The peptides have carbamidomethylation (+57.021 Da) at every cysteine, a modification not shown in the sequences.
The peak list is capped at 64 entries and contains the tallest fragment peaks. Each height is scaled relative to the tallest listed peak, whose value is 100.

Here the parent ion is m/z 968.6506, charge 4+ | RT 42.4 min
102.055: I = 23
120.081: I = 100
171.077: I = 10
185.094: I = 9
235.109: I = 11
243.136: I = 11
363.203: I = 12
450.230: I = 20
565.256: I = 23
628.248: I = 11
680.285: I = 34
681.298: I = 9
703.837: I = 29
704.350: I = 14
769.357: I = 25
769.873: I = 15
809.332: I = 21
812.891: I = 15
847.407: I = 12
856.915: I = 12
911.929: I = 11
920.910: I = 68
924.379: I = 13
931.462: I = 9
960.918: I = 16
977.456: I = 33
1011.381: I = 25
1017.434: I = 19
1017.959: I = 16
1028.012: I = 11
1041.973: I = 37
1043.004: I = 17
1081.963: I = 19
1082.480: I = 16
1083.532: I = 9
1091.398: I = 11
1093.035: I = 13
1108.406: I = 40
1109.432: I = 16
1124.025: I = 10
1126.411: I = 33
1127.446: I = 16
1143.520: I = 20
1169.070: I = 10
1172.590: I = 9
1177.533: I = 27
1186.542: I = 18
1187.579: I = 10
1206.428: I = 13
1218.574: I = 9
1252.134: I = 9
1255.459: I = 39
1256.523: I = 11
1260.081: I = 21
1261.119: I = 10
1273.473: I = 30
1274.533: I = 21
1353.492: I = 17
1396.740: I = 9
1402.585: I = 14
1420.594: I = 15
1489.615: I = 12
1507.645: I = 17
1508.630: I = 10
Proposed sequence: RREPGGYDSSSTLMSSELETTS(ph)FFDSDEDDSTSR (prob. 0.45); alternatively RREPGGYDSSSTLMSSELETT(ph)SFFDSDEDDSTSR (prob. 0.25); alternatively RREPGGYDSSSTLMSSELET(ph)TSFFDSDEDDSTSR (prob. 0.20)
Protein match: Segment polarity protein dishevelled homolog DVL-3 (DVL3, Q92997)
Protein's organism: Homo sapiens
Peak labels (first sequence): 363.203 y(3)+, 450.230 y(4)+, 565.256 y(5)+, 680.285 y(6)+, 809.332 y(7)+, 1011.381 y(9)+, 1126.411 y(10)+, 1273.473 y(11)+, 703.837 b(13)++, 769.357 b(14)++, 920.910 b(17)++, 977.456 b(18)++, 1041.973 b(19)++, 1108.406 y(10)-H2O+, 1255.459 y(11)-H2O+, 628.248 y(11)-H2O++, 1177.533 b(22)-H3PO4++, 243.136 internal EL, 102.055 imm. E, 120.081 imm. F

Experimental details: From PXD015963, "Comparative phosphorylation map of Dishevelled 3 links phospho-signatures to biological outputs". Source organism: Homo sapiens. Conditions of this sample: strain: HEK293T; material: cells, anti-FLAG immunoprecipitate (DVL3 gel band); genotype: FLAG-DVL3 overexpression; treatment: control (empty vector pcDNA3); extract: TiO2 phosphopeptide enrichment. Proteins were cut into peptides with trypsin. Run on LTQ Orbitrap Elite, fragmented with HCD.